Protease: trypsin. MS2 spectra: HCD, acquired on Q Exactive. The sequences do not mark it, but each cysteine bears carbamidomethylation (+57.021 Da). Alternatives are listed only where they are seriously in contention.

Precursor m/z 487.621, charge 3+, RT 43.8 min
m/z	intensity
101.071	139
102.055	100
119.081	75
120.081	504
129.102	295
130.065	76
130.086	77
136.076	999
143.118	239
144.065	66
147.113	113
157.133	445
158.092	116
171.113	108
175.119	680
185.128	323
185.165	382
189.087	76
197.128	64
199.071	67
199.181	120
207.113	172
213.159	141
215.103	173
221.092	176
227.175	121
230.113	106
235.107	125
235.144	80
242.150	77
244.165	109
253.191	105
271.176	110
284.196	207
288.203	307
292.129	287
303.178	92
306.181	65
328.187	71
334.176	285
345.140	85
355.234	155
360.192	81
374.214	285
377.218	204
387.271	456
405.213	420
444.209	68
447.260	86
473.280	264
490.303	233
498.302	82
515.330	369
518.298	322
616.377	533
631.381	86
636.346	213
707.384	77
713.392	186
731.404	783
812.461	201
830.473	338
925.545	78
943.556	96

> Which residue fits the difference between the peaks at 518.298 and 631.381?
The gap amounts to 113.083; the matching residue is leucine or isoleucine (L/I) at residue mass 113.084.

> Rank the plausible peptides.
LAYGIIVDTQVIR
Estimated confidence: 0.99

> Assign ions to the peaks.
Q immonium (101.071), Y immonium (136.076), int GI-CO (143.118), a_2 (157.133), y_1-NH3 (158.092), int GI (171.113), y_1 (175.119), b_2 (185.128), int IV-CO (185.165), int II-CO (199.181), int AY-CO (207.113), int IV (213.159), int VD (215.103), int YG (221.092), int II (227.175), int TQ (230.113), int AY (235.107), y_2-NH3 (271.176), int GII (284.196), y_2 (288.203), int AYG (292.129), int IVD (328.187), int YGI (334.176), int DTQ (345.140), a_4 (377.218), y_3 (387.271), b_4 (405.213), int VDTQ (444.209), int YGII (447.260), a_5 (490.303), y_4-NH3 (498.302), y_4 (515.330), b_5 (518.298), y_5 (616.377), b_6 (631.381), y_6-H2O (713.392), y_6 (731.404), y_7-H2O (812.461), y_7 (830.473), y_8-H2O (925.545), y_8 (943.556)

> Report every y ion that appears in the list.
y1, y2, y3, y4, y5, y6, y7 and y8.